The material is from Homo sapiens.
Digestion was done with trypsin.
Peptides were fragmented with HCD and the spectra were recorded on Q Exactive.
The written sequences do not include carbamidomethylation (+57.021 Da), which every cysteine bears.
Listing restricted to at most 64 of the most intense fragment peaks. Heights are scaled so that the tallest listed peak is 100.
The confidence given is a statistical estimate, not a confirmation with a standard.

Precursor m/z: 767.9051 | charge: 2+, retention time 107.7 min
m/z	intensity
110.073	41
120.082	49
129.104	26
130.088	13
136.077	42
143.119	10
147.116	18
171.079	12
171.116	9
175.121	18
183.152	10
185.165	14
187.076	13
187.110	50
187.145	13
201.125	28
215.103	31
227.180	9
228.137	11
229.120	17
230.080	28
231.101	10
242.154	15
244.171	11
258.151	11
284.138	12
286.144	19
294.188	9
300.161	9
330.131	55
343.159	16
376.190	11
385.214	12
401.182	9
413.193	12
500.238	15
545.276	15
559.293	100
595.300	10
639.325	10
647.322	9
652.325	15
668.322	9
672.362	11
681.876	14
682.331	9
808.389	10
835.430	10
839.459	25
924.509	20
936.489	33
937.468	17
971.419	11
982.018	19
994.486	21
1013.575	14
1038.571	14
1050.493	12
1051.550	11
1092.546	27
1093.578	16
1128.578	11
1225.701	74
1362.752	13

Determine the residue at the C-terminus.
K (lysine).

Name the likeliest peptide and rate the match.
DVDLGVTYIPWEK
Assignment confidence: 99%

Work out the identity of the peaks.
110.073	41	none
120.082	49	none
129.104	26	y1-18
130.088	13	y1-17
136.077	42	imm(Y)
143.119	10	none
147.116	18	none
171.079	12	none
171.116	9	none
175.121	18	none
183.152	10	none
185.165	14	none
187.076	13	none
187.110	50	a2
187.145	13	none
201.125	28	none
215.103	31	b2
227.180	9	none
228.137	11	none
229.120	17	none
230.080	28	none
231.101	10	none
242.154	15	none
244.171	11	none
258.151	11	none
284.138	12	none
286.144	19	none
294.188	9	none
300.161	9	none
330.131	55	b3
343.159	16	none
376.190	11	none
385.214	12	none
401.182	9	none
413.193	12	none
500.238	15	b5
545.276	15	none
559.293	100	y4
595.300	10	none
639.325	10	none
647.322	9	none
652.325	15	none
668.322	9	none
672.362	11	none
681.876	14	none
682.331	9	none
808.389	10	none
835.430	10	y6
839.459	25	none
924.509	20	none
936.489	33	y7
937.468	17	none
971.419	11	none
982.018	19	none
994.486	21	none
1013.575	14	none
1038.571	14	none
1050.493	12	none
1051.550	11	none
1092.546	27	none
1093.578	16	none
1128.578	11	none
1225.701	74	none
1362.752	13	none

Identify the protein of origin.
SR-related and CTD-associated factor 8 (SCAF8, Q9UPN6), residues 563 to 575.

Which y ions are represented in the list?
y4, y6 and y7.